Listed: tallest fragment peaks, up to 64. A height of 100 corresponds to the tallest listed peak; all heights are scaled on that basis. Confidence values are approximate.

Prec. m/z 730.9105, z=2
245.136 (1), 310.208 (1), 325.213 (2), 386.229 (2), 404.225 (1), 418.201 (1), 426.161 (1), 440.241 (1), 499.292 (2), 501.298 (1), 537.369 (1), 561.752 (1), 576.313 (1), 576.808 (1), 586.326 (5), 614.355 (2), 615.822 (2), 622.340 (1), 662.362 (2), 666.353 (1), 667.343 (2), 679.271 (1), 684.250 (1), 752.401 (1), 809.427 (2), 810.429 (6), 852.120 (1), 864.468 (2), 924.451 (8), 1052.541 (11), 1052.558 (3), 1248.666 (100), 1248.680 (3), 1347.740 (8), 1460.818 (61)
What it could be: {"LVPVKDFYLGPGR": "90%"}
Modified residues: none
Elemental formula: C70H109N17O17
Precursor error: -8.4 ppm
Intensity explained: 38%
Bond coverage: 8 of 12
Interpreted peaks:
- 310.208: b3
- 499.292: y5
- 537.369: b5
- 576.313: y10²⁺
- 662.362: y6
- 809.427: y7
- 924.451: y8
- 1052.558: y9
- 1248.680: y11
- 1347.740: y12
- 1460.818: p

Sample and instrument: Cleavage enzyme: trypsin.